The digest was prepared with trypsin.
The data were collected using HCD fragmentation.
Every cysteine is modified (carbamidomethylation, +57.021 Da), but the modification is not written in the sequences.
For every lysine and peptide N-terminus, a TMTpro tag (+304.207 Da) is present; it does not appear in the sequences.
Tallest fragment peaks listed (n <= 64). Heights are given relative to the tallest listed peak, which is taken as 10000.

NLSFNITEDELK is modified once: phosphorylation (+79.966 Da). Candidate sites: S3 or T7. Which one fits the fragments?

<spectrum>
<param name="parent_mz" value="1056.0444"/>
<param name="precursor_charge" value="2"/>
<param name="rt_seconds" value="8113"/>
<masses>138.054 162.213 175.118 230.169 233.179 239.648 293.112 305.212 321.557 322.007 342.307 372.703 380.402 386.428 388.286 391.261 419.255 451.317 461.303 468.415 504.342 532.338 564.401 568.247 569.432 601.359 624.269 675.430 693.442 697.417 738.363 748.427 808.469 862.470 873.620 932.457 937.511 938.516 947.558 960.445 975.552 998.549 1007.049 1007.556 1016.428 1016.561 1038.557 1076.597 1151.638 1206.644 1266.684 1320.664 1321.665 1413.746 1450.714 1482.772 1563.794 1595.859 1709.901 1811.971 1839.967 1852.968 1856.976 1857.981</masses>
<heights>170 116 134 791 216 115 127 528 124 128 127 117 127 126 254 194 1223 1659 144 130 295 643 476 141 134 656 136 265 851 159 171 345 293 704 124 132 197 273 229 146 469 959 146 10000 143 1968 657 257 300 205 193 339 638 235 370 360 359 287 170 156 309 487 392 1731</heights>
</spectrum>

With the modification at S3, the peptide reads NLS(ph)FNITEDELK. When tested against b5 at 960.445, y6 at 1038.557 and y7 at 1151.638, the placement at S3 holds and the placement at T7 does not.

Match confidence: 99%
Peak identities:
305.21  whole tag
391.26  a1
419.26  b1
451.32  y1
504.34  a2
532.34  b2
564.40  y2
601.36  b3-H3PO4
675.43  y3-H2O
693.44  y3
748.43  b4-H3PO4
808.47  y4
862.47  b5-H3PO4
932.46  a5
937.51  y5
960.45  b5
975.55  b6-H3PO4
1007.05  parent-H3PO4++
1038.56  y6
1076.60  b7-H3PO4
1151.64  y7
1320.66  b9-H3PO4